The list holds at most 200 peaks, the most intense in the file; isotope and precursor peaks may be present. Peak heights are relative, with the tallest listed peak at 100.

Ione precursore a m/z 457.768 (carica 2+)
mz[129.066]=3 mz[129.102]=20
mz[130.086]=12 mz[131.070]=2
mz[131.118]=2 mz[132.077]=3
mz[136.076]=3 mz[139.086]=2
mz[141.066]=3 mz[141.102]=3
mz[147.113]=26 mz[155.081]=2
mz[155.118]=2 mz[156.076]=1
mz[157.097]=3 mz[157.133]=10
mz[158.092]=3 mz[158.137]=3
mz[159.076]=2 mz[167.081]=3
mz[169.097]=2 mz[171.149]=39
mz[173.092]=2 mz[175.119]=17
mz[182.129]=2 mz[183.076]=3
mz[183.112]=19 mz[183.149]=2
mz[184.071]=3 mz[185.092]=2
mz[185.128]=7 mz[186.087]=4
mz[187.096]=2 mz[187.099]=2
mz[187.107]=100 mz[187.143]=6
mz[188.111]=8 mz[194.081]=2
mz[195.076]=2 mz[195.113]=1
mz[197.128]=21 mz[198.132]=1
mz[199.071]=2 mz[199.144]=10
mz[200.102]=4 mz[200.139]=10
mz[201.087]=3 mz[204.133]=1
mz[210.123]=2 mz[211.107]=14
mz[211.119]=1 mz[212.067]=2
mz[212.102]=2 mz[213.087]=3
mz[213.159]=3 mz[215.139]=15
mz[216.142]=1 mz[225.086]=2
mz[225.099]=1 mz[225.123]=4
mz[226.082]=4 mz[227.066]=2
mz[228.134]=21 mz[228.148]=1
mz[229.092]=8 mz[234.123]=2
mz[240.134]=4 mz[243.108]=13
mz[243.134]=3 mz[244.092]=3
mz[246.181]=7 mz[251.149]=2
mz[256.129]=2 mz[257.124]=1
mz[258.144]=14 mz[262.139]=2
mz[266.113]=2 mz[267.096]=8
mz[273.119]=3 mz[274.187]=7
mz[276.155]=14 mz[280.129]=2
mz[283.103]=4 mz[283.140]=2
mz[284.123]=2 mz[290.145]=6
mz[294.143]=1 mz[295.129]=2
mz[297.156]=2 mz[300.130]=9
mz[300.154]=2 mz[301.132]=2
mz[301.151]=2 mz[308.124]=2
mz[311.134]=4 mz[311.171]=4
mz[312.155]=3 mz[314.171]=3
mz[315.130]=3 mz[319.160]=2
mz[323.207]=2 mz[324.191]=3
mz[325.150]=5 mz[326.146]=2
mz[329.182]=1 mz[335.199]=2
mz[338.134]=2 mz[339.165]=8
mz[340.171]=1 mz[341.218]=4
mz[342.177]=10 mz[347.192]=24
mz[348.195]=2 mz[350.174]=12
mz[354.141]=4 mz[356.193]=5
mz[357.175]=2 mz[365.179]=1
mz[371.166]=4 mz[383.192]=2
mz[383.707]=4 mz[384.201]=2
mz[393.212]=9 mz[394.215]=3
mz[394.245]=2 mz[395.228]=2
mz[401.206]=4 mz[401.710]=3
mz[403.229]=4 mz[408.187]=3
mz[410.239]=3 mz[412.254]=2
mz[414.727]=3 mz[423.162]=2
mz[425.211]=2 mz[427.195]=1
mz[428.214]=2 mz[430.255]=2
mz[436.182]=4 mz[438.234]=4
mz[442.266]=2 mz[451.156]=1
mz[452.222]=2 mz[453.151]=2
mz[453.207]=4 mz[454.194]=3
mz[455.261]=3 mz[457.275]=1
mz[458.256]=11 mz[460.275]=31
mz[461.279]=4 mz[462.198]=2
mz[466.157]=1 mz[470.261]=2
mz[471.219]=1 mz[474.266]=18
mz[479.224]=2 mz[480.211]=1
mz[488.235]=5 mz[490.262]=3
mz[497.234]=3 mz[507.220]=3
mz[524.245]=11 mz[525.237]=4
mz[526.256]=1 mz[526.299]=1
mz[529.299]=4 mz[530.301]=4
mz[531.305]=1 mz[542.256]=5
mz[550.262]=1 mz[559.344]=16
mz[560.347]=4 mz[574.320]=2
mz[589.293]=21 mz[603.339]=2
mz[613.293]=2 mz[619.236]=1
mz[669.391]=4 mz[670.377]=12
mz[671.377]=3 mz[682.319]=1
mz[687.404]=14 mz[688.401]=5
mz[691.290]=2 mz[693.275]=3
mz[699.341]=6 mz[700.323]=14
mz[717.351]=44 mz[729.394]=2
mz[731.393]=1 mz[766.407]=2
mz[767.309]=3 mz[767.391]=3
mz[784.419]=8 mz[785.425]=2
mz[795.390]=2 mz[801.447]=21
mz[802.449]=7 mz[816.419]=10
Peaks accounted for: 147.113 = y1+ +K | 276.155 = y2+ +E | 347.192 = y3+ +A | 460.275 = y4+ +L | 559.344 = y5+ +V | 687.404 = y6+ +Q | 801.447 = y7+ +N | 228.134 = b2+ +LN | 356.193 = b3+ +Q | 455.261 = b4+ +V | 129.102 = y1-H2O+ | 130.086 = y1-NH3+ | 258.144 = y2-H2O+ | 329.182 = y3-H2O+ | 442.266 = y4-H2O+ | 669.391 = y6-H2O+ | 670.377 = y6-NH3+ | 335.199 = y6-H2O++ | 784.419 = y7-NH3+ | 210.123 = b2-H2O+ | 211.107 = b2-NH3+ | 339.165 = b3-NH3+ | 438.234 = b4-NH3+ | 200.139 = a2+ | 314.171 = internal LAE | 341.218 = internal QVL | 342.177 = internal NQV | 412.254 = internal QVLA | 340.171 = b3-NH3+ iso1 | 348.195 = y3+ iso1 | 461.279 = y4+ iso1 | 560.347 = y5+ iso1 | 671.377 = y6-NH3+ iso1 | 688.401 = y6+ iso1 | 785.425 = y7-NH3+ iso1 | 802.449 = y7+ iso1
Possible peptides:
1) LNQVLAEK (99%)
Formula: C40H71N11O13
Monoisotopic mass: 913.5233 Da
Matched intensity: 30%
Cleavages seen: 7 of 7
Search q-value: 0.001
From protein: Uncharacterized protein (AXG93_3217s1250, A0A176VWC8)
Protein's organism: Marchantia polymorpha

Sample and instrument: Sample from Marchantia polymorpha. The protease used was trypsin. Acquired on Orbitrap Exploris 480 with HCD.